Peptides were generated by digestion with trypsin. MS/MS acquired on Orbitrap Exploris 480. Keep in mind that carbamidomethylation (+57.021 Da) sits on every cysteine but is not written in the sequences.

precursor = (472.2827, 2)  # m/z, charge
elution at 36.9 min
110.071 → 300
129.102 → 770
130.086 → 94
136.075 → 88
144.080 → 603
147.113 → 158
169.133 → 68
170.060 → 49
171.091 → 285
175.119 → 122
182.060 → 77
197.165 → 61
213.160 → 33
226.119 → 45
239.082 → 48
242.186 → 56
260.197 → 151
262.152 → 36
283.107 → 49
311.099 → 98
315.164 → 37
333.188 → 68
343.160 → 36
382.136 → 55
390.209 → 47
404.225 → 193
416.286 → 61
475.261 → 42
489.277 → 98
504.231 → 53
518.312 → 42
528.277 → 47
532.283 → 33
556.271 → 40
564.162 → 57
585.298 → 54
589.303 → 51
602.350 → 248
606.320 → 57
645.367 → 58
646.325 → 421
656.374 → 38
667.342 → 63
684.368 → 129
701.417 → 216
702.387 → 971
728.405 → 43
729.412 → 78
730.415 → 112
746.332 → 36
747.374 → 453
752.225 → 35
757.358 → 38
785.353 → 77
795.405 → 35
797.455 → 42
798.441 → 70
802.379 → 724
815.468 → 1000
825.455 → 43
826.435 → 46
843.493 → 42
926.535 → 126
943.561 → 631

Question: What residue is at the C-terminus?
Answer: Lysine [K].

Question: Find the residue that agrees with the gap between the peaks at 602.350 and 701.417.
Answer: Observed difference: 99.067. Matching residue: valine (V). Residue mass: 99.068.

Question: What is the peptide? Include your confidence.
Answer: KNVGEGVLK
Probability correct: 0.99
Next best: none found

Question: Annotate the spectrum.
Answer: y8 815.47 | y1-H2O 129.10 | precursor 943.56 | y6 602.35 | y7 701.42 | y1 147.11 | y2 260.20 | b7 684.37 | y1-NH3 130.09 | y8-NH3 798.44 | b7-NH3 667.34 | y4 416.29 | y2-H2O 242.19 | b6 585.30 | b5 528.28 | b2-NH3 226.12 | b8 797.46 | a7 656.37 | internal VGEG 343.16

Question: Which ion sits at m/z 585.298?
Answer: The m/z 585.298 peak is b6, meaning the first 6 residues (KNVGEG), charge 1+.

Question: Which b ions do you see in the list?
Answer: b5, b6, b7 and b8.

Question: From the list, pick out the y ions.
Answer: y1, y2, y4, y6, y7 and y8.